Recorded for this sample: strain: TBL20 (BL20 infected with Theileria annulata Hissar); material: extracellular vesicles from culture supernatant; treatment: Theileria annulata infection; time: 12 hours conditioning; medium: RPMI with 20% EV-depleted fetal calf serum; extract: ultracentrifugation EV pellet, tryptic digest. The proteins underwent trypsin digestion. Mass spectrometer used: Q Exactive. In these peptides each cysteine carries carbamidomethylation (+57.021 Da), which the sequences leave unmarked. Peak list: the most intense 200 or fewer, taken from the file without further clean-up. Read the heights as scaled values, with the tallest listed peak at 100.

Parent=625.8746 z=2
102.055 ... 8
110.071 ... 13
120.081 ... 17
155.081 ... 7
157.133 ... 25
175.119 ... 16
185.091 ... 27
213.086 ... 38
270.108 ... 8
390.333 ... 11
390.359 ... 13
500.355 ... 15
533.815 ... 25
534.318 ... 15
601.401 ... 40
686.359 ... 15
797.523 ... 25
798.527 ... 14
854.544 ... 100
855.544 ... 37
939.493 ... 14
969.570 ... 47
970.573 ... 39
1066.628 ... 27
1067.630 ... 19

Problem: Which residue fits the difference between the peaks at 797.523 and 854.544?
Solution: For a gap of 57.021, the match is glycine (G), with residue mass 57.021.

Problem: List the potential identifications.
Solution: ALPDGPVTIVLR - 0.99

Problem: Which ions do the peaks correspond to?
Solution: int(GP) at 155.081 | a2+ at 157.133 | y1+ at 175.119 | int(PD-CO) at 185.091 | int(PD) at 213.086 | int(PDG) at 270.108 | y4+ at 500.355 | y10++ at 533.815 | y10++ isotope at 534.318 | y5+ at 601.401 | y7+ at 797.523 | y7+ isotope at 798.527 | y8+ at 854.544 | y8+ isotope at 855.544 | y9+ at 969.570 | y9+ isotope at 970.573 | y10+ at 1066.628 | y10+ isotope at 1067.630